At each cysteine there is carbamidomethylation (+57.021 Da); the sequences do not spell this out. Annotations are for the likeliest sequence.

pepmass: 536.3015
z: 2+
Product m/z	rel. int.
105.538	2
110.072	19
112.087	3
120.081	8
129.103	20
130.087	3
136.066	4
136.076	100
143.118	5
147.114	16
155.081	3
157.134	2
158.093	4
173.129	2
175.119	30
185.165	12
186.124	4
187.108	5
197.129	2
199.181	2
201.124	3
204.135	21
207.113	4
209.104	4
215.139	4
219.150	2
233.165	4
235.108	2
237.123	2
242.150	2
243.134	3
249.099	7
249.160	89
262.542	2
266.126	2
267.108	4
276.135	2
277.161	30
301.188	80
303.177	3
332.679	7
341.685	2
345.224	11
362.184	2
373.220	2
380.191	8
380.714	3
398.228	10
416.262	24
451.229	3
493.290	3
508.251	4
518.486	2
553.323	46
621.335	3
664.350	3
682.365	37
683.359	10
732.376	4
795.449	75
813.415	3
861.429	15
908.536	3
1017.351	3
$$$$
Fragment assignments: y1 +R (175.119); y3 +GI (345.224); y4 +A (416.262); y5 +H (553.323); y5^2+ (277.161); y6 +E (682.365); y6^2+ (341.685); y7 +L (795.449); y7^2+ (398.228); y8 +I (908.536); y1-17 (158.093); y6-18 (664.350); y6-18^2+ (332.679); a2 (249.160); internal HA (209.104); internal LE-28 (215.139); internal AGI (242.150); internal LE (243.134); internal EH-18 (249.099); internal HAG (266.126); internal EH (267.108); internal LEH-18 (362.184); internal LEH (380.191); internal LEHA (451.229); imm H (110.072); imm R-17 (112.087); imm Y (136.076)
Hits: {"YILEHAGIR": "99%"}
Modifications: none | Calculated mass: 1070.5873 Da | Bond coverage: 7 of 8 | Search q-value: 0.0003 | Protein: Fatty acid synthase subunit alpha (cel-1, V5IMT9) | Observed mass: 1070.588 Da | Residues whose order the peaks leave open: G7-I8

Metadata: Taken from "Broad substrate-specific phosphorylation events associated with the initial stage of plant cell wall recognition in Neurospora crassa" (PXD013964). This sample is of Neurospora crassa origin. Recorded for this sample: strain: FGSC 2489; genotype: wild type; medium: Vogel's salts, pre-grown on 2% sucrose; treatment: cellobiose; dose: 0.5%; time: 2 minute. The proteins had been digested by trypsin. The instrument used was Q Exactive.